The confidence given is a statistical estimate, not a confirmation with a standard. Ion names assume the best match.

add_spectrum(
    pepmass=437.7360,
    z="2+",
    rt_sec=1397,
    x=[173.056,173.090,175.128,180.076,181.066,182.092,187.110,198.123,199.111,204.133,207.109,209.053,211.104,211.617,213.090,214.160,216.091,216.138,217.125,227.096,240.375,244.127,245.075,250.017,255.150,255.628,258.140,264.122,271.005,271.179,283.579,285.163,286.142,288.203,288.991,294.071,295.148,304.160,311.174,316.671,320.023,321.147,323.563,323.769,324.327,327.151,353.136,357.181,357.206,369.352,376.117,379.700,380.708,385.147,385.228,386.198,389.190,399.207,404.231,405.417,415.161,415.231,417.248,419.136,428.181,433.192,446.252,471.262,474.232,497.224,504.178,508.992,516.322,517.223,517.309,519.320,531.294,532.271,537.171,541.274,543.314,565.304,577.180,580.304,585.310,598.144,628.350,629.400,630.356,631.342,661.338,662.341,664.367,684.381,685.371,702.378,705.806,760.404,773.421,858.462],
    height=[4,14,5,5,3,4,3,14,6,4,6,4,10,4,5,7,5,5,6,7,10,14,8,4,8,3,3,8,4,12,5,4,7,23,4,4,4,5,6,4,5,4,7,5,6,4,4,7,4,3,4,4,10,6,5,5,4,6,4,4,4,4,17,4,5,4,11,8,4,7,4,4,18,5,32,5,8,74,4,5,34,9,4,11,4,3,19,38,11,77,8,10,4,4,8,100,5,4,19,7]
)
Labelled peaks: 173.090 (b2); 216.138 (a3); 244.127 (b3); 271.179 (y2-NH3); 286.142 (AVD internal); 288.203 (y2); 417.248 (y3); 532.271 (y4); 631.342 (y5); 684.381 (y6-H2O); 702.378 (y6); 773.421 (y7)
Sequences that fit: {"TAAVDELR": "very strong, 99%"}
Calculated monoisotopic mass: 873.4556 Da
Mass error: +2.1 ppm
Explained intensity: 38%
Backbone bonds with an ion: 6 of 7
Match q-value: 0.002
Source protein: Peroxisomal trans-2-enoyl-CoA reductase (Pecr, Q9WVK3)
Location: 56-63
Organism: Rattus norvegicus
Residues whose order the peaks leave open: L7-R8

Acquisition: The sample was obtained from Rattus norvegicus. The protease used was trypsin. The measurements were made on impact II.